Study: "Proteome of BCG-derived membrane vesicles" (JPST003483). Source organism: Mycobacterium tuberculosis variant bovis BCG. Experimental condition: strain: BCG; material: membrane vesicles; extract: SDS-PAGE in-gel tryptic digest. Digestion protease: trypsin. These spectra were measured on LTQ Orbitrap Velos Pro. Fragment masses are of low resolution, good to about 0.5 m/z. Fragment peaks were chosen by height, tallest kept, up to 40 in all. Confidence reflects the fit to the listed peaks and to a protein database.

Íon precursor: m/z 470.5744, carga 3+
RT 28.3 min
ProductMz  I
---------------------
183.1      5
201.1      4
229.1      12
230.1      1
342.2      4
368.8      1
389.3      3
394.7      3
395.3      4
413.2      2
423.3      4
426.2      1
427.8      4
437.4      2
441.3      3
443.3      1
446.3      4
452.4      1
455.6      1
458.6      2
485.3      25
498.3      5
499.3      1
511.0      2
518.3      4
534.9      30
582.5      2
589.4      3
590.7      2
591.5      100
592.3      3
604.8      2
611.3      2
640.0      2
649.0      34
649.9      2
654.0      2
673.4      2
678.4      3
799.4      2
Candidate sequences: {"LDLVDNEIGEHR": "confident, 99%"}
Mass error: +4.8 ppm
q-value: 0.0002
From protein: Peptidoglycan glycosyltransferase RodA (rodA, P9WN99)
Protein positions: 99-110
Species: Mycobacterium tuberculosis
Neutral mass: 1408.701 Da
What each peak is:
ion	m/z
y4	498.3
y7(2+)	427.8
y9(2+)	534.9
y10(2+)	591.5
y11(2+)	649.0
b2	229.1
b3	342.2
b7	799.4
y11-H2O(2+)	640.0
a2	201.1
y8(2+) or b9(2+)	485.3
y4 M+1	499.3